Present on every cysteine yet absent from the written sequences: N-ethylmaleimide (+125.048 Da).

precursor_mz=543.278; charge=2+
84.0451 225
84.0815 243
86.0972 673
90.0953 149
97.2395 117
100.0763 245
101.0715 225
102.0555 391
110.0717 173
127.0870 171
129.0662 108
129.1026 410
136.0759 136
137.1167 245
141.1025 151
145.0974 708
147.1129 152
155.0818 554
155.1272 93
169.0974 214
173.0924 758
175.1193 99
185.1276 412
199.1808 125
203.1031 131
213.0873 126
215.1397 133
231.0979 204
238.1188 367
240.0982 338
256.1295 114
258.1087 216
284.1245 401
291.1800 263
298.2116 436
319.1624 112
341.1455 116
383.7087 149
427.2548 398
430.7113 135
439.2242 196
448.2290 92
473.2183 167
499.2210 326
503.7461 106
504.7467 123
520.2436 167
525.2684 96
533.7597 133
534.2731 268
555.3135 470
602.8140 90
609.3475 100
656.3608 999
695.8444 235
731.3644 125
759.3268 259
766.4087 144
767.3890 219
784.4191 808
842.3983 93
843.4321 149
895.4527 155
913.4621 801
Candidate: ATEQTQELR(+10) (confidence 99%)
Modifications: a heavy SILAC label on R9
Calculated mass: 1084.5388 Da
Matched intensity: 62%
Backbone bonds with an ion: 7 of 8
Observed mass: 1084.541 Da
Identified fragments: 185.1276 is y(1) | 298.2116 is y(2) | 427.2548 is y(3) | 555.3135 is y(4) | 656.3608 is y(5) | 784.4191 is y(6) | 913.4621 is y(7) | 173.0924 is b(2) | 766.4087 is y(6)-H2O | 767.3890 is y(6)-NH3 | 383.7087 is y(6)-H2O²⁺ | 895.4527 is y(7)-H2O | 448.2290 is y(7)-H2O²⁺ | 155.0818 is b(2)-H2O | 284.1245 is b(3)-H2O | 145.0974 is a(2) | 534.2731 is precursor-H2O²⁺ | 203.1031 is int(TE-CO) | 213.0873 is int(TE-H2O) | 231.0979 is int(TE) | 240.0982 is int(EQ-H2O) | 258.1087 is int(EQ) | 84.0451 is immonium E-H2O | 86.0972 is immonium L/I | 101.0715 is immonium Q | 102.0555 is immonium E

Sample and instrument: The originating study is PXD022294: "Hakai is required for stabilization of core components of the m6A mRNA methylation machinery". The sample material stems from Drosophila melanogaster. Conditions of this sample: strain: S2R+; material: cells; silac mix: Hakai knockdown (heavy) vs lacZ control knockdown (light), forward. Proteins were subjected to digestion with trypsin. Run on Q Exactive Plus, fragmented with HCD.